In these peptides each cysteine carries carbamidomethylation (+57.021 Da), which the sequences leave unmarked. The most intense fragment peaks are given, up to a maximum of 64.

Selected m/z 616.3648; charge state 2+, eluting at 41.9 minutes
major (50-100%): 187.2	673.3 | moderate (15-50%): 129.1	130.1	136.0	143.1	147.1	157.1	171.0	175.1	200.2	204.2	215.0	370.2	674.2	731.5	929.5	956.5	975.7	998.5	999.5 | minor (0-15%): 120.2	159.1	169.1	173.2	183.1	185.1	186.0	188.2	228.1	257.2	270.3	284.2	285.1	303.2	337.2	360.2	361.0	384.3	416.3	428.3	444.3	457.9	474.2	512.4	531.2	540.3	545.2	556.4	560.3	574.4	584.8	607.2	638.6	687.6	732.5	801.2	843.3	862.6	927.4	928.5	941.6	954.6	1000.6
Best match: GGK[+14.0157]IGLFGGAGVGK
Estimated confidence: 0.85
Theoretical neutral mass: 1230.7085 Da | Error: +5.3 ppm | Matched intensity: 32% | Cleavages seen: 8 of 13 | Protein: ATP synthase F(1) complex subunit beta, mitochondrial (ATP5F1B, P06576) | Location: 199-212 | Taxon: Homo sapiens | Observed mass: 1230.715 Da
Ion assignments:
ion	m/z
y1	147.1
y2	204.2
y3	303.2
y4	360.2
y7	545.2
y10	862.6
y11	975.7
b3	257.2
b4	370.2
b6	540.3
b11	929.5
y1-H2O	129.1
y2-NH3	187.2
a6	512.4
prec-H2O++	607.2
Imm-F	120.2

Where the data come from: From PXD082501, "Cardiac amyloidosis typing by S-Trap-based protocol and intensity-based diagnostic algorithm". Biological source: Homo sapiens. The sample: material: endomyocardial biopsy, amyloid-rich microdissected area; clinical group: cardiac amyloidosis; extract: S-Trap tryptic digest. The sample was digested using trypsin. MS2 spectra: HCD, acquired on Orbitrap Fusion. Fragment masses are of low resolution, good to about 0.5 m/z.